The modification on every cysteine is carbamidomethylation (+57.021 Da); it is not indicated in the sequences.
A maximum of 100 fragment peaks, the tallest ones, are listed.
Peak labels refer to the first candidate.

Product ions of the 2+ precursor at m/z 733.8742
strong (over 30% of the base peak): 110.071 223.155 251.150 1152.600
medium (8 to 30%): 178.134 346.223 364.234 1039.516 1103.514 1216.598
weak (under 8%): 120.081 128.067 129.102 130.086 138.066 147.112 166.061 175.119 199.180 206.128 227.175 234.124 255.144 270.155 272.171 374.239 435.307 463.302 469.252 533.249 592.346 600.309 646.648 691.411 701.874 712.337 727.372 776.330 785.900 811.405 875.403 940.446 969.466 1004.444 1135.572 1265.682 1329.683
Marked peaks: 175.119 = y1, 272.171 = y2, 533.249 = y4, 776.330 = y6, 875.403 = y7, 1004.444 = y8, 1103.514 = y9, 1216.598 = y10, 1329.683 = y11, 251.150 = b2, 364.234 = b3, 463.302 = b4, 592.346 = b5, 691.411 = b6, 255.144 = y2-NH3, 469.252 = y4-CH4SO, 712.337 = y6-CH4SO, 811.405 = y7-CH4SO, 940.446 = y8-CH4SO, 1039.516 = y9-CH4SO, 1152.600 = y10-CH4SO, 1265.682 = y11-CH4SO, 346.223 = b3-H2O, 223.155 = a2, 435.307 = a4, 701.874 = p-CH4SO++, 199.180 = internal II-CO, 227.175 = internal II, 110.071 = imm(H)
Possible sequences:
#1 HIIVEVNENM[Oxidation]PR, probability 0.99
Monoisotopic mass: 1465.7347 Da | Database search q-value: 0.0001 | Residues the ladder does not order: N7-E8, N9-M10

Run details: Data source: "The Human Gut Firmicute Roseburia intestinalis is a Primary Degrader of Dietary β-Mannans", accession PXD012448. Source organism: Roseburia intestinalis L1-82. The sample: strain: L1-82; genome: PRJNA30005; medium: YCFA with 0.5% glucose; time: mid-exponential phase. Proteolytic enzyme: trypsin. Instrument and fragmentation method: Q Exactive, HCD.